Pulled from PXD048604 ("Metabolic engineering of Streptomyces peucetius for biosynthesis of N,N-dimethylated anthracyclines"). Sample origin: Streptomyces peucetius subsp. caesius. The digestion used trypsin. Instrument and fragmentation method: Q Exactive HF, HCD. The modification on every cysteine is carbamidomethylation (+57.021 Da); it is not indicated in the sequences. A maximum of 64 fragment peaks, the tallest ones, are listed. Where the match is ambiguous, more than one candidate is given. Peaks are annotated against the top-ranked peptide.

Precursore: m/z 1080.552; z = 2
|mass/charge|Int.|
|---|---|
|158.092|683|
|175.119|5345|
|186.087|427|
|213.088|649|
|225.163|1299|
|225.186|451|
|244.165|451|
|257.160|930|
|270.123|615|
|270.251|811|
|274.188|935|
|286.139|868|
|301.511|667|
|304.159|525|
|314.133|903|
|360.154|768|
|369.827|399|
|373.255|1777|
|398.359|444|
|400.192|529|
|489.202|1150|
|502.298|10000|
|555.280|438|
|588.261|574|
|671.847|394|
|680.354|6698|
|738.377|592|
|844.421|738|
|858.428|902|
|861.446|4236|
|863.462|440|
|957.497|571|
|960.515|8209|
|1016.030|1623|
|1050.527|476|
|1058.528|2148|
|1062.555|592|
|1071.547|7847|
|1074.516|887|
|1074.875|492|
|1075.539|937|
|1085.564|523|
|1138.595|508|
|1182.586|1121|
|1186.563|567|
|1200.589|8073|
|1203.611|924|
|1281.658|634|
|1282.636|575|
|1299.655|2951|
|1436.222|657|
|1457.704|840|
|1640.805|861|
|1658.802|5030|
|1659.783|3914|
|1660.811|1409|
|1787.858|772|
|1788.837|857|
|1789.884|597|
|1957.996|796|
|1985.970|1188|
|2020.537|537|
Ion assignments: 175.119 y1 +R; 274.188 y2 +V; 373.255 y3 +V; 502.298 y4 +E; 861.446 y7 +PFD; 960.515 y8 +V; 1075.539 y9 +D; 1203.611 y10 +Q; 680.354 y11++ +R; 1016.030 y18++; 957.497 b9; 1085.564 b10 +Q; 1200.589 b11 +D; 1299.655 b12 +V; 1658.802 b15 +PFD; 1787.858 b16 +E; 1985.970 b18 +VV; 158.092 y1-NH3; 257.160 y2-NH3; 844.421 y7-NH3; 1186.563 y10-NH3; 671.847 y11-NH3++; 1457.704 y12-NH3; 213.088 b2-H2O; 314.133 b3-H2O; 555.280 b6-H2O; 1182.586 b11-H2O; 1282.636 b12-NH3; 1640.805 b15-H2O; 1957.996 a18; 1071.547 parent-H2O++; 360.154 internal-PFD; 400.192 internal-DRQ
Possible sequences: {"ETTLGALDRQDVPFDEVVR": 0.99}
Formula: C93H150N26O33; Monoisotopic mass: 2159.0859 Da; Intensity explained: 76%; Bond coverage: 10 of 18; Neutral mass: 2159.089 Da; Order taken from the database: T2-D8, P13-D15